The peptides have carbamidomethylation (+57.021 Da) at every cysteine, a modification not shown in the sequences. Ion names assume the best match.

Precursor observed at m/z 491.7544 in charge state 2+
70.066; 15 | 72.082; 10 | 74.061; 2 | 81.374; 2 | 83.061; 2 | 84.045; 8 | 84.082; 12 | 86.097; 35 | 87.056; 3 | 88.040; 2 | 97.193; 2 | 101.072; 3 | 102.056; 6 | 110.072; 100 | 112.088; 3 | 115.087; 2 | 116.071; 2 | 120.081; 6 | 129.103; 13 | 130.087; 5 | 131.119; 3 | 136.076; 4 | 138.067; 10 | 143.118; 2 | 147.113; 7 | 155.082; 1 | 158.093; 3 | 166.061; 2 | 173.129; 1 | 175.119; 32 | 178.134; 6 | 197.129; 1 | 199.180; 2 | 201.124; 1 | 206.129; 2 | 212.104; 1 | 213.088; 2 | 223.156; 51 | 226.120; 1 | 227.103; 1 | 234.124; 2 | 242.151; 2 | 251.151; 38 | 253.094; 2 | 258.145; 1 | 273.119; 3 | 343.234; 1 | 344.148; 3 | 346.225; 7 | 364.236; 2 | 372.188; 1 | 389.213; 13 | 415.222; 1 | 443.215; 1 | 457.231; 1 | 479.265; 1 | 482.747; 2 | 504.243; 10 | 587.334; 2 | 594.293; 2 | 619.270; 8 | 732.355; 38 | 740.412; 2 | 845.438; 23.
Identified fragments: y1 +R = 175.12; y3 +VD = 389.21; y4 +D = 504.24; y5 +D = 619.27; y6 +L = 732.36; y7 +L = 845.44; b2 +HL = 251.15; b3 +L = 364.24; b4 +D = 479.27; b5 +D = 594.29; y1-NH3 = 158.09; y2-NH3 = 273.12; y3-NH3 = 372.19; b3-H2O = 346.23; a2 = 223.16; prec-H2O 2+ = 482.75; LDD internal = 344.15; LDDV internal = 443.22; LLDD internal = 457.23; V immonium = 72.08; L/I immonium = 86.10; D immonium = 88.04; H immonium = 110.07; R-NH3 immonium = 112.09
Sequence: HLLDDVDR [very high]
Molecular formula: C41H67N13O15; Theoretical neutral mass: 981.4880 Da; Mass error: +6.4 ppm; Backbone bonds with an ion: 6 of 7; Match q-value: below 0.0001; Measured neutral mass: 981.494 Da

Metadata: Experimental condition: material: dried whole insect powder. The proteins underwent trypsin digestion. Spectra from Q Exactive HF.